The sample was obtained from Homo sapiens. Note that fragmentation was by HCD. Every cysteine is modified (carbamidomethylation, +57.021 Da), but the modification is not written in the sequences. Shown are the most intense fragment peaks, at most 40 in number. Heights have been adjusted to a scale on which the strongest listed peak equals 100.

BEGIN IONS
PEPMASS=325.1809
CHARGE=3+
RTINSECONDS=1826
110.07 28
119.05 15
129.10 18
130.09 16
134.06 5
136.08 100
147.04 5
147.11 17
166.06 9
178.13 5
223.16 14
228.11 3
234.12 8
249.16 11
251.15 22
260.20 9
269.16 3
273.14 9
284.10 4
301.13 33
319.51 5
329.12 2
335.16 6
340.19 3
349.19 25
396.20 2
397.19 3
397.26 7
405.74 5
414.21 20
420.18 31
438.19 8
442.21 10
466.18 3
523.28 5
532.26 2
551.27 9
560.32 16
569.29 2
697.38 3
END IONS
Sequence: YLHYHIK
ID confidence: 0.99
PTMs: none; Elemental formula: C48H68N12O10; Intensity explained: 75%; Cleavages seen: 6 of 6; Species: Homo sapiens; Order taken from the database: none
Ion assignments: 110.07 (imm H) | 129.10 (y1-H2O) | 130.09 (y1-NH3) | 136.08 (imm Y) | 147.11 (y1) | 223.16 (internal-LH-CO) | 249.16 (a2) | 251.15 (internal-LH) | 260.20 (y2) | 273.14 (internal-HY-CO) | 301.13 (internal-HY) | 319.51 (precursor-NH3³⁺) | 349.19 (y5²⁺) | 396.20 (b3-H2O) | 397.26 (y3) | 405.74 (y6²⁺) | 414.21 (b3) | 438.19 (internal-HYH) | 551.27 (internal-LHYH) | 560.32 (y4) | 697.38 (y5)